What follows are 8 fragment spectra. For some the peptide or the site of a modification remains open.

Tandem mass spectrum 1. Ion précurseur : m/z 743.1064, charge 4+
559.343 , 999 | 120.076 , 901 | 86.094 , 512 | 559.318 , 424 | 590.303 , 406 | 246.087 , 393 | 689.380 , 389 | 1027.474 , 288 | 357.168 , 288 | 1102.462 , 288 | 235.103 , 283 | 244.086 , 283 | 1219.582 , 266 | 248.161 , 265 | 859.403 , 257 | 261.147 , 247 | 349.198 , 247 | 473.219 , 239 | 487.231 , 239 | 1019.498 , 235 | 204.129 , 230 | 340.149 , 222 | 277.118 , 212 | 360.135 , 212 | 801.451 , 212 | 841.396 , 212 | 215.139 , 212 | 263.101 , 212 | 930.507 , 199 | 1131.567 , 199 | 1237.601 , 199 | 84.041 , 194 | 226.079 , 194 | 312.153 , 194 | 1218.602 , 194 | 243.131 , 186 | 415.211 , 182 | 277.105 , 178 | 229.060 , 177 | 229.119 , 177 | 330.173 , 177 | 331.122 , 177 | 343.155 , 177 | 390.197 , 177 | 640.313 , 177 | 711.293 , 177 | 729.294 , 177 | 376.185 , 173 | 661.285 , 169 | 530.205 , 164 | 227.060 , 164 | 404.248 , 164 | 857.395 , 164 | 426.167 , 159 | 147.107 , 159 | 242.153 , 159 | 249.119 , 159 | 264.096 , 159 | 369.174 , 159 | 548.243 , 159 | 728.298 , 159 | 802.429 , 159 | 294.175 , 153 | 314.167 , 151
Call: NMNLEGSIQDLFELFSSNENQPLTTK
Posterior probability: 0.99
Interpreted peaks: imm(L/I) = 86.094 | b2-NH3 = 229.060 | b2 = 246.087 | y2 = 248.161 | int SNE = 331.122 | b3 = 360.135 | int DLF = 376.185 | int LFE = 390.197 | b4 = 473.219 | y5 = 559.343 | b7-H2O = 728.298 | b7-NH3 = 729.294 | y7 = 801.451 | b8-H2O = 841.396 | b8 = 859.403 | y8 = 930.507 | b10 = 1102.462 | y10 = 1131.567 | y11 = 1218.602

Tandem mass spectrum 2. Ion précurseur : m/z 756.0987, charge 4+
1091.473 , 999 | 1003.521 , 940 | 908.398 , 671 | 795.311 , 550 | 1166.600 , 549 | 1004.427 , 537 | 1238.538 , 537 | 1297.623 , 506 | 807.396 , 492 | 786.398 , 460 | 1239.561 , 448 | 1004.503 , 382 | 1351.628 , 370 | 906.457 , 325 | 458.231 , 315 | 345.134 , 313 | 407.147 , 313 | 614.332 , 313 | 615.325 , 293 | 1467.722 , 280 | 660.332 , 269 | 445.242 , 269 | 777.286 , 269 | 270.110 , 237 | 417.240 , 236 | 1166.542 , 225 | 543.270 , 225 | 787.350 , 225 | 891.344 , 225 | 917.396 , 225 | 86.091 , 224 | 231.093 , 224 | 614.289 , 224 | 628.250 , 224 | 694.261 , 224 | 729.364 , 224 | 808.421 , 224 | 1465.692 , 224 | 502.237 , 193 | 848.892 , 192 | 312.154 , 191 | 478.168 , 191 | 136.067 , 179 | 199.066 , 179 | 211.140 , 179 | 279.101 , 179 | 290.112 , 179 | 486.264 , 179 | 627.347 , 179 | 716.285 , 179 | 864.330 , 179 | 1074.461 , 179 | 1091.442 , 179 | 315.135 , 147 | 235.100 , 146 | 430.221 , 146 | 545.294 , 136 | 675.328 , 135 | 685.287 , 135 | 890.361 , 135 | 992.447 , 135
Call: NEAETTSMVSMPLYAVMYPVFNELER
Posterior probability: 0.90
Interpreted peaks: b3 = 315.135 | y3 = 417.240 | int PLYA = 445.242 | int PVFN = 458.231 | b6-H2O = 628.250 | y5 = 660.332 | b7-NH3 = 716.285 | y6 = 807.396 | b8 = 864.330 | y7 = 906.457 | y8 = 1003.521 | y9 = 1166.600 | y10 = 1297.623 | y12 = 1467.722

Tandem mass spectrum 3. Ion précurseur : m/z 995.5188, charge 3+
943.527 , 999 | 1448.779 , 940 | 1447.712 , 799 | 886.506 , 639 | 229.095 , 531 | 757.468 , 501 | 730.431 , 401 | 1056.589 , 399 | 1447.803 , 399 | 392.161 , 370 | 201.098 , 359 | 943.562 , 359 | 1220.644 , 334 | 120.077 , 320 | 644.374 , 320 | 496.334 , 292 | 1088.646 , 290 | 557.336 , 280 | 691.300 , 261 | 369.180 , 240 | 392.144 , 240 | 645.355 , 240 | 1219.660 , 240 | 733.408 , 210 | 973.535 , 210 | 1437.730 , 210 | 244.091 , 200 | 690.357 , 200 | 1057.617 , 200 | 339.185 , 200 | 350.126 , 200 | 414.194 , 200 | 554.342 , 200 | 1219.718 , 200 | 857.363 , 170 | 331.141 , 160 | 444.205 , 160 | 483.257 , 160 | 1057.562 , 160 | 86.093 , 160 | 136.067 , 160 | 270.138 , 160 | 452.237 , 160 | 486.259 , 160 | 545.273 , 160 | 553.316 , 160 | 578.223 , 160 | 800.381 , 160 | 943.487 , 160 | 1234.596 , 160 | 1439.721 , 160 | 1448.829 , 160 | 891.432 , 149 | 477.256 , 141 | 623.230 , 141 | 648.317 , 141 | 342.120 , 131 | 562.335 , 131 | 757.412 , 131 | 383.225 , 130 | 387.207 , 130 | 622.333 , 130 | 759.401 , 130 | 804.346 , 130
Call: LVIGLFC[+57.0215]GLC[+57.0215]TGFVPMYIGEISPTALR
Posterior probability: 0.90
Interpreted peaks: a1 = 86.093 | int C[+57.0215]GL = 331.141 | int PTAL = 383.225 | int PMY = 392.161 | b5 = 496.334 | y5 = 557.336 | y6 = 644.374 | int PMYIGE = 691.300 | y7 = 757.468 | y8 = 886.506 | y9 = 943.527 | b9 = 973.535 | y10 = 1056.589 | y11 = 1219.660 | y11 isotope = 1220.644 | b11 = 1234.596 | y13 = 1447.803 | y13 isotope = 1448.829

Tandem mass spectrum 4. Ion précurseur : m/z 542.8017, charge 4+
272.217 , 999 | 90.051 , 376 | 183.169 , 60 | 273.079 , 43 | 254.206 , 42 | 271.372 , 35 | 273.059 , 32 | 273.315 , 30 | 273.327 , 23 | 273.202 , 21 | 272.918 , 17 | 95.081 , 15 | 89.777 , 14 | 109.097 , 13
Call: LKTSLQKALEEELEQRPR
Posterior probability: 0.60
Interpreted peaks: none made

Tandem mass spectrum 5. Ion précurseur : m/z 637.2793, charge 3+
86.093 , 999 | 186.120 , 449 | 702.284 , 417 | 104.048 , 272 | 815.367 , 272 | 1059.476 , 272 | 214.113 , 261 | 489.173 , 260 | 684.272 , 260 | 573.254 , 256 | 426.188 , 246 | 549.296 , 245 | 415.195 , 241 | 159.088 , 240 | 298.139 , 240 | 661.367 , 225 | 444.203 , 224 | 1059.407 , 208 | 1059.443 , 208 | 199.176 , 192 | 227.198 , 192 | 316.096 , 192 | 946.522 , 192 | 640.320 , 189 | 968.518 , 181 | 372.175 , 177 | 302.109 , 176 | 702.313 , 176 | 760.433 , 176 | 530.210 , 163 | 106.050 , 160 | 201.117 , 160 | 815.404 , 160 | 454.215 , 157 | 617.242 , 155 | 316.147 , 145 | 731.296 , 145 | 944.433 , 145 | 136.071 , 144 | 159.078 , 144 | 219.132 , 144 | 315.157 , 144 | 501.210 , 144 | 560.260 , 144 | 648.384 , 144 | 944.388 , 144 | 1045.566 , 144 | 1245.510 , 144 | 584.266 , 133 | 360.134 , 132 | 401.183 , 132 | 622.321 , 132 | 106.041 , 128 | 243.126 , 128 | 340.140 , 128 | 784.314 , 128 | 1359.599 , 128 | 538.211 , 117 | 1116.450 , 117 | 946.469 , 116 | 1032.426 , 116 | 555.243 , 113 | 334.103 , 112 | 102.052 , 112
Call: NVTEEELEDWLDSMIS
Posterior probability: 0.99
Interpreted peaks: imm(L/I) = 86.093 | imm(E) = 102.052 | y1 = 106.050 | imm(W) = 159.088 | a2 = 186.120 | y2-H2O = 201.117 | b2 = 214.113 | y2 = 219.132 | b3-NH3 = 298.139 | b3 = 315.157 | int DSM-H2O = 316.096 | int LDS = 316.147 | int DSM = 334.103 | int TEE = 360.134 | int EEL = 372.175 | int DWL = 415.195 | b4-H2O = 426.188 | b4 = 444.203 | int TEEE = 489.173 | int EEEL = 501.210 | int DWLD = 530.210 | b5-H2O = 555.243 | b5 = 573.254 | b6-H2O = 684.272 | b6 = 702.284 | b7 = 815.367 | b8 = 944.433 | b9 = 1059.443 | b10 = 1245.510

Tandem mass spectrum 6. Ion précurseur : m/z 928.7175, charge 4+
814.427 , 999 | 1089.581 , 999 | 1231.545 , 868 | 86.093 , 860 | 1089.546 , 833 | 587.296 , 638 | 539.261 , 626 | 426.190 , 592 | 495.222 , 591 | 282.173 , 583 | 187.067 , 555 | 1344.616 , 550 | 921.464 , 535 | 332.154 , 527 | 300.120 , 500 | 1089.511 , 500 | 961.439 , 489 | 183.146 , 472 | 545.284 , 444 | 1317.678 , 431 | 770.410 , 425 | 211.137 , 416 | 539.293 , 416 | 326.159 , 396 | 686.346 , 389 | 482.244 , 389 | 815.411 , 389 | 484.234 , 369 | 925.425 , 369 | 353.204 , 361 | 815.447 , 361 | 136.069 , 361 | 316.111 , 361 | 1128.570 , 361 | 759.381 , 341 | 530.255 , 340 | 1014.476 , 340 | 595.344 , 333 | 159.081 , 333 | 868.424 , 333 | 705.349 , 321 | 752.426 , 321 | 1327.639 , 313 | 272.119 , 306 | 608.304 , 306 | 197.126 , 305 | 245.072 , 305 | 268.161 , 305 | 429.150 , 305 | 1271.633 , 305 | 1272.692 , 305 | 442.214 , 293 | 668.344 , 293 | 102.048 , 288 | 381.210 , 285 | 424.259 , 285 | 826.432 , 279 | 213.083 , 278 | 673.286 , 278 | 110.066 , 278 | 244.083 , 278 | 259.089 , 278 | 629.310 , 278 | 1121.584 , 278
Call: IGGQPLGFDEC[+57.0215]GIVAQISEPLAAADIPAYYISTFK
Posterior probability: 0.90
Interpreted peaks: a1 = 86.093 | int PLG = 268.161 | int PAY = 332.154 | int PLAAA = 424.259 | y4 = 482.244 | int PAYY = 495.222 | int PLGFD = 530.255 | y9 2+ = 545.284 | y5 = 595.344 | int PAYYI = 608.304 | y12-NH3 2+ = 686.346 | b8-H2O = 752.426 | b8 = 770.410 | b9-NH3 = 868.424 | y7 = 921.464 | b10 = 1014.476 | y9 = 1089.546 | b12 = 1231.545 | y11 = 1317.678 | b13 = 1344.616

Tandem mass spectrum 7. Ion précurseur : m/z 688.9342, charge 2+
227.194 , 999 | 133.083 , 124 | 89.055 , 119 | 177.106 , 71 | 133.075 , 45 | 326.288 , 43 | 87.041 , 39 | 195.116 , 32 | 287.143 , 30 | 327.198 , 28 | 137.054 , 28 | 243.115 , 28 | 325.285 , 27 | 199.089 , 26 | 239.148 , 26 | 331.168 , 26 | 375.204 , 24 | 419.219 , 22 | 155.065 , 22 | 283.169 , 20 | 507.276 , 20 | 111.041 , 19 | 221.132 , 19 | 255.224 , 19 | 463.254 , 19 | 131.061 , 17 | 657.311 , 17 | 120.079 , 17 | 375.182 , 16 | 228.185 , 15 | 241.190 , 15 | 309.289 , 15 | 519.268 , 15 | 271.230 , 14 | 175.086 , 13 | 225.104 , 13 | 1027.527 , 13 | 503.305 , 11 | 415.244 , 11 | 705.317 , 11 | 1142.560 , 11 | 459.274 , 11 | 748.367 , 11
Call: unidentified

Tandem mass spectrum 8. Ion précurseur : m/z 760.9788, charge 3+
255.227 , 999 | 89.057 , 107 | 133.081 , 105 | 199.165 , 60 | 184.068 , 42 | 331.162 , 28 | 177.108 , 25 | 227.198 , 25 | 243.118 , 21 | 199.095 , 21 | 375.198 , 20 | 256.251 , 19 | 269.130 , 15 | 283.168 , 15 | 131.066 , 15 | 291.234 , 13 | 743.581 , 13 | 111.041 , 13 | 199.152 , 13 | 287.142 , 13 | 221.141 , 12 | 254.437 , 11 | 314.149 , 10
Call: no peptide assigned

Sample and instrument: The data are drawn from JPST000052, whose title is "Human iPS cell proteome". The specimen is from Homo sapiens. Tryptic digest of iPS cell lysate analysed by one-shot nano LC-MS/MS on meter-scale monolithic silica capillary columns with a TripleTOF 5600. Sample details: strain: 201B7 (induced pluripotent stem cell line); material: cells. The proteins were cleaved with trypsin. Acquired on TripleTOF 5600.